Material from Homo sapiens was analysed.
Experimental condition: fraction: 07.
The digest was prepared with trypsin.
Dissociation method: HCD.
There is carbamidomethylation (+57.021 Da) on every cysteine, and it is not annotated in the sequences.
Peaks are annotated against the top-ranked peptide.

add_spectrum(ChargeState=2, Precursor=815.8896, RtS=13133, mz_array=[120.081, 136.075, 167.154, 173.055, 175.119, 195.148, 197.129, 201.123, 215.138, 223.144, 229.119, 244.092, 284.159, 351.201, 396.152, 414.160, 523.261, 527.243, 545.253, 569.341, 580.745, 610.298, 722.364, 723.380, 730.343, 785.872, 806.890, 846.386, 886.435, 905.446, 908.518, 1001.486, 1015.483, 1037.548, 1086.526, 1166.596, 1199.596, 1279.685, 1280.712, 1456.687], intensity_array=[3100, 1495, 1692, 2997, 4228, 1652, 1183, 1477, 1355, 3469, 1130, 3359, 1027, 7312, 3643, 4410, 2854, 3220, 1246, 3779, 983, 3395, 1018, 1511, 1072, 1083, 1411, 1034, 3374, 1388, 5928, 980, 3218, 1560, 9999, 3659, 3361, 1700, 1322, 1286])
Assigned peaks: Y immonium 136.08 | b1 173.06 | y1 175.12 | internal-TI-H2O 197.13 | internal-IS 201.12 | internal-TI 215.14 | b2 244.09 | b4-H2O 414.16 | y4 523.26 | b5-H2O 527.24 | b5 545.25 | y5 610.30 | y6 723.38 | parent-H2O^2 806.89 | y7 886.44 | y8 1015.48 | y9 1086.53 | y10 1199.60 | b13 1456.69
Top candidate: (+43.01)-EASTIAEYISGYQR
Estimated confidence: 99%
Modifications: carbamylation on the N-terminus
Elemental formula: C70H107N19O26
Precursor mass error: +0.7 ppm
Share of listed intensity explained: 53%
Source protein: Regenerating islet-derived protein 4 (REG4, Q9BYZ8)
Residues: 75-88
Observed mass: 1629.765 Da
Residues the ladder does not order: S3-T4, G11-Q13